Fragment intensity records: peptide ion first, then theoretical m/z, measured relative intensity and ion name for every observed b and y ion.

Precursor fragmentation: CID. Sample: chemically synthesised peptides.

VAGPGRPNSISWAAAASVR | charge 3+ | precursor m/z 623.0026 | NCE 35
-----
> 574.331 100 "y6",
> 647.339 79 "b13++",
> 682.857 65 "b14++",
> 848.948 61 "y17++",
> 611.820 57 "b12++",
> 718.376 57 "b15++",
> 503.294 49 "y5",
> 645.368 49 "y7",
> 432.257 48 "y4",
> 753.894 46 "b16++",
> 820.437 36 "y16++",
> 918.479 28 "y9",
> 361.219 27 "y3",
> 375.206 23 "b8++",
> 475.264 21 "b10++",
> 831.447 21 "y8",
> 797.410 18 "b17++",
> 518.780 17 "b11++",
> 616.823 17 "y12++",
> 949.521 13 "b10",
> 416.227 12 "y8++",
> 884.466 12 "y18++",
> 538.310 10 "b6",
> 274.187 8 "y2",
> 1036.553 8 "b11",
> 559.801 7 "y11++",
> 665.349 7 "y13++",
> 459.743 6 "y9++",
> 749.405 6 "b8",
> 516.285 5 "y10++",
> 771.910 5 "y15++",
> 836.437 5 "b9",
> 418.722 4 "b9++",
> 846.944 4 "b18++",
> 382.208 3 "b5",
> 743.400 3 "y14++",
> 228.134 2 "b3",
> 323.188 2 "y7++",
> 325.187 2 "b4",
> 635.362 2 "b7",
> 1031.563 1 "y10"
-----

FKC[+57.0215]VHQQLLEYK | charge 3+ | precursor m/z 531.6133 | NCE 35
-----
> 659.335 100 "y10++",
> 642.332 93 "b10++",
> 310.176 92 "y2",
> 723.864 41 "b11++",
> 672.329 22 "b5",
> 521.269 14 "b8++",
> 665.387 14 "y5",
> 552.303 13 "y4",
> 276.171 12 "b2",
> 577.811 11 "b9++",
> 793.445 11 "y6",
> 921.504 9 "y7",
> 579.319 8 "y9++",
> 336.668 7 "b5++",
> 400.697 7 "b6++",
> 439.219 7 "y3",
> 461.256 7 "y7++",
> 436.201 6 "b3",
> 464.727 6 "b7++",
> 397.226 4 "y6++",
> 1058.563 4 "y8",
> 800.387 3 "b6",
> 535.270 2 "b4",
> 928.446 2 "b7",
> 1041.530 2 "b8"
-----

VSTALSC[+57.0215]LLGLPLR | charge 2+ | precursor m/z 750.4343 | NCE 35
-----
> 385.256 100 "y3",
> 555.361 75 "y5",
> 1115.613 64 "b11",
> 498.340 41 "y4",
> 945.507 26 "b9",
> 1028.592 25 "y9",
> 1002.529 20 "b10",
> 668.445 16 "y6",
> 941.560 11 "y8",
> 1141.676 7 "y10",
> 781.529 6 "y7",
> 832.423 6 "b8",
> 1325.750 6 "b13",
> 472.277 4 "b5",
> 657.384 4 "y12++",
> 719.339 3 "b7",
> 700.900 2 "y13++",
> 1212.666 2 "b12",
> 288.155 1 "b3",
> 359.193 1 "b4",
> 559.309 1 "b6"
-----

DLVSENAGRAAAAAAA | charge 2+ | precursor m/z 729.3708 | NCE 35
-----
> 649.328 100 "b14++",
> 613.810 48 "b13++",
> 684.847 43 "b15++",
> 578.291 12 "b12++",
> 1226.612 6 "b13",
> 1084.538 5 "b11",
> 1155.575 5 "b12",
> 542.773 3 "b11++",
> 303.166 2 "y4",
> 374.203 2 "y5",
> 615.315 2 "y14++",
> 658.304 2 "b6",
> 671.857 2 "y15++",
> 672.379 1 "y8",
> 942.464 1 "b9",
> 1013.501 1 "b10"
-----

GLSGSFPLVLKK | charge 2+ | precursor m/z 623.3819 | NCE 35
-----
> 538.329 100 "y10++",
> 697.497 53 "y6",
> 1075.651 29 "y10",
> 844.565 26 "y7",
> 494.813 17 "y9++",
> 988.619 16 "y9",
> 388.292 14 "y3",
> 931.598 14 "y8",
> 275.208 7 "y2",
> 487.360 6 "y4",
> 858.472 6 "b9",
> 971.556 6 "b10",
> 258.145 4 "b3",
> 422.786 4 "y7++",
> 549.267 4 "b6",
> 594.871 4 "y11++",
> 1099.651 4 "b11",
> 402.198 3 "b5",
> 466.302 3 "y8++",
> 600.444 3 "y5",
> 349.252 1 "y6++",
> 759.404 1 "b8"
-----

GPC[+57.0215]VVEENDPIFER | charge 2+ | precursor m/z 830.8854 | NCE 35
-----
> 661.367 100 "y5",
> 1000.404 66 "b9",
> 1148.522 37 "y9",
> 1247.590 30 "y10",
> 451.230 29 "y3",
> 776.394 28 "y6",
> 1210.541 25 "b11",
> 1019.479 21 "y8",
> 890.437 17 "y7",
> 513.249 10 "b5",
> 771.334 9 "b7",
> 1346.659 8 "y11",
> 414.181 7 "b4",
> 642.292 7 "b6",
> 1357.609 7 "b12",
> 315.112 5 "b3",
> 753.848 5 "y12++",
> 1486.652 5 "b13",
> 304.162 4 "y2",
> 624.299 4 "y10++",
> 885.377 4 "b8",
> 802.375 3 "y13++",
> 564.314 1 "y4"
-----